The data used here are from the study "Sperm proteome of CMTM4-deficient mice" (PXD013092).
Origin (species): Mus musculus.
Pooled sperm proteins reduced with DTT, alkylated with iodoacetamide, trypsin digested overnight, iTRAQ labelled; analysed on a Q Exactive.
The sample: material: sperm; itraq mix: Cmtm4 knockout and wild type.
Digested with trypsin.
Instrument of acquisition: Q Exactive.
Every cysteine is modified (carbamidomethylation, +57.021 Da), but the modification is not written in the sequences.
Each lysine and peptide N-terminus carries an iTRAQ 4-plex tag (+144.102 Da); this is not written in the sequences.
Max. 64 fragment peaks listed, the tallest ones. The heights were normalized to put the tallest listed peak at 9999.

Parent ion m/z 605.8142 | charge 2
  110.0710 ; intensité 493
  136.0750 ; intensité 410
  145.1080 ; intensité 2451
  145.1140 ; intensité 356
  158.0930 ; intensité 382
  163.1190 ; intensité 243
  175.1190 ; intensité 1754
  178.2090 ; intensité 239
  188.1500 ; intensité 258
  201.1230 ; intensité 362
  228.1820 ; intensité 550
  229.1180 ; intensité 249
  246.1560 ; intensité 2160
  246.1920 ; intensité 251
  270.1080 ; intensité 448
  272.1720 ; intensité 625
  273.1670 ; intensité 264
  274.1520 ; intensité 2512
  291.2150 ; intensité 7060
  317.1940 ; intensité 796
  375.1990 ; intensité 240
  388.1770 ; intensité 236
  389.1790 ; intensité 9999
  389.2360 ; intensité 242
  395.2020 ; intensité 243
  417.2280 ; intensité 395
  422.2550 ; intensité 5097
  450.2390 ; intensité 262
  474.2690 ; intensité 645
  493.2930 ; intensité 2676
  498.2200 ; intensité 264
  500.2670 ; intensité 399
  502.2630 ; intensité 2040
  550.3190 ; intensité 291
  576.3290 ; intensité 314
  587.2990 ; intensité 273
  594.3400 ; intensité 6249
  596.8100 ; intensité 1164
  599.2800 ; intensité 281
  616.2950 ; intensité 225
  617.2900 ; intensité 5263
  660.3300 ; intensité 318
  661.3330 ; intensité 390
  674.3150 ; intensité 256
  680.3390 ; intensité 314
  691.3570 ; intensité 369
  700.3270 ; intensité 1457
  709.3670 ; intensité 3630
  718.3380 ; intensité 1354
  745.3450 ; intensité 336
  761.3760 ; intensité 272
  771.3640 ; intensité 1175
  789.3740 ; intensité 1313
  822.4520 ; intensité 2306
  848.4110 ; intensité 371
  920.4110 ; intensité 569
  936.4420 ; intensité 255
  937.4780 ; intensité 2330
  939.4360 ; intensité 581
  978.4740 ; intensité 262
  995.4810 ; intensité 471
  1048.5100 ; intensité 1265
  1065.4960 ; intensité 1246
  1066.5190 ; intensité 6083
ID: EDIDTAMK
Match probability: 99%
Formula: C45[13C]6H87N11[15N]2O18S
Theoretical neutral mass: 1209.6155 Da
Precursor error: -1.3 ppm
Cleavages seen: 7 of 7
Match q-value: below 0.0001
From protein: Hydroxyacyl-coenzyme A dehydrogenase, mitochondrial (Hadh, Q61425)
Organism: Mus musculus
Precursor neutral mass: 1209.614 Da
Fragment matches: 389.1790 (b2), 291.2150 (y1), 594.3400 (y4), 617.2900 (b4), 422.2550 (y2), 709.3670 (y5), 493.2930 (y3), 274.1520 (b1), 145.1080 (intact tag), 937.4780 (y7), 822.4520 (y6), 246.1560 (a1), 502.2630 (b3), 700.3270 (b5-H2O), 718.3380 (b5), 789.3740 (b6), 771.3640 (b6-H2O), 596.8100 (parent-H2O^2), 474.2690 (a3), 920.4110 (b7), 691.3570 (y5-H2O), 201.1230 (int(DI-CO)), 576.3290 (y4-H2O), 599.2800 (b4-H2O), 761.3760 (a6), 229.1180 (int(DI))